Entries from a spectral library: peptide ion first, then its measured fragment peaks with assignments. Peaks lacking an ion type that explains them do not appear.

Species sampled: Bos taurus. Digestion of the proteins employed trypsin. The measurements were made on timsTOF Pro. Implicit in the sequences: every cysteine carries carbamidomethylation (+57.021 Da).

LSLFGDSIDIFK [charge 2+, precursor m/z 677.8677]
233.17 5 internal-LF-CO
261.16 5 internal-LF
294.18 4 y2
296.20 23 b3-H2O
314.21 9 b3
348.19 3 internal-SLF
407.26 8 y3
461.28 6 b4
521.27 6 y9++
522.29 5 y4
577.81 35 y10++
635.37 6 y5
668.87 3 precursor-H2O++
669.36 6 precursor-NH3++
722.42 15 y6
837.43 20 y7
894.45 100 y8
1041.53 58 y9
1043.54 4 b10-H2O
1154.61 8 y10
1241.65 7 y11
Estimated probability: 0.99